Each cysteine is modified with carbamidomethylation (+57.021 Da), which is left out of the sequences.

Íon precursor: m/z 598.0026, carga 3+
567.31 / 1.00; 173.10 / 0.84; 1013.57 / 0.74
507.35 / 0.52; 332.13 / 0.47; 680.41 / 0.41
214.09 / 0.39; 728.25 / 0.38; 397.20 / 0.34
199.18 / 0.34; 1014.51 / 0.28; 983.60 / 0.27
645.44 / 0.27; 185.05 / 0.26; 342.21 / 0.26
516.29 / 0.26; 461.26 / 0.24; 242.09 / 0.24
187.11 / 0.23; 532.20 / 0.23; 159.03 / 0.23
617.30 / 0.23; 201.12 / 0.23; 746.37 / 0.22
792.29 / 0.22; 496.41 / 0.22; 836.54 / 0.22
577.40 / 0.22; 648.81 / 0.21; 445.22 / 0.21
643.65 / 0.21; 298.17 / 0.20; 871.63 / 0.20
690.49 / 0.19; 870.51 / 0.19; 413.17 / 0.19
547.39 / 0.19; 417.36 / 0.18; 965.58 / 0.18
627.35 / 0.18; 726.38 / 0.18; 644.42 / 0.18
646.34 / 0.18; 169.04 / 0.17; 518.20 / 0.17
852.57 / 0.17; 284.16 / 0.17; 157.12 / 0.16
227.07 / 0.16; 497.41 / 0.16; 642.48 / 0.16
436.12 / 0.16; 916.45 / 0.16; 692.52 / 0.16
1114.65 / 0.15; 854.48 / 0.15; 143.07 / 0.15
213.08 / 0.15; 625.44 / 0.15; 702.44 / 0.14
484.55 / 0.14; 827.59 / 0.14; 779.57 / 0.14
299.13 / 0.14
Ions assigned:
567.31	y(5)
284.16	y(5) 2+
680.41	y(6) +I
779.57	y(7) +V
836.54	y(8) +G
965.58	y(9) +E
648.81	y(12) 2+ +PYA
185.05	b(2) +AL
298.17	b(3) +I
397.20	b(4) +V
199.18	b(4) 2+
496.41	b(5) +V
827.59	b(8) +PYA
1013.57	b(10) +EG
507.35	b(10) 2+
157.12	a(2)
1014.51	b(10) M+1
Match: ALIVVPYAEGVIPDEAK(+8.01)
Estimated confidence: 99%
Alternative assignments: none in contention
Chemical formula: C77[13C]6H134N16[15N]2O25
Theoretical neutral mass: 1790.9910 Da
Explained intensity: 35%
Precursor neutral mass: 1790.986 Da
Order not fixed by the main ion series: A1-L2, P6-A8, P13-K17

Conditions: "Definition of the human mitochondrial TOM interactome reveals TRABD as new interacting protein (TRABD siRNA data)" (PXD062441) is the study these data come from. The sample was prepared from Homo sapiens. The protease here was trypsin. Instrument and fragmentation method: Orbitrap Ascend, HCD. Fragment m/z values are accurate only to about 0.5.